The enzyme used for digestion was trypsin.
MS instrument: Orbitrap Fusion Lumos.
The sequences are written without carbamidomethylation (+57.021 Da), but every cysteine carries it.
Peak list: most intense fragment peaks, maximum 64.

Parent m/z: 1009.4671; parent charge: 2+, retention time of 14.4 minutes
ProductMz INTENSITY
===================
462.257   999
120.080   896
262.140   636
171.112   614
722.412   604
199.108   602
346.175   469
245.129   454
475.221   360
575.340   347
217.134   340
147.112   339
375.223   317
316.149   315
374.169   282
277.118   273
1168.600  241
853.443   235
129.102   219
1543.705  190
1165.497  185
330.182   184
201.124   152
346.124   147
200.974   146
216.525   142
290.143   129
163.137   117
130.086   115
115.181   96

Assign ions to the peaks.
mz,ion
120.080,imm. F
129.102,y(1)-H2O
130.086,y(1)-NH3
147.112,y(1)
171.112,a(2)
199.108,b(2)
201.124,int. LS
217.134,int. PF-CO
245.129,int. PF
262.140,y(2)
277.118,int. FE
316.149,int. SEV
346.175,b(3)
374.169,int. PFE
375.223,y(3)
462.257,y(4)
475.221,b(4)
575.340,y(5)
722.412,y(6)
853.443,y(7)
1165.497,b(10)
1168.600,y(10)
1543.705,y(13)

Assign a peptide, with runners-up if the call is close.
- TPFECSQSEVMFLSLDK: 0.99

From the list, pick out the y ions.
y1, y2, y3, y4, y5, y6, y7, y10 and y13.

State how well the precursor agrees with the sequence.
Taking 1009.4659 as the calculated m/z, the error equals +1.2 ppm.

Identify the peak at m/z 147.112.
m/z 147.112 is due to y(1), that is, the last residue (K), charge 1+.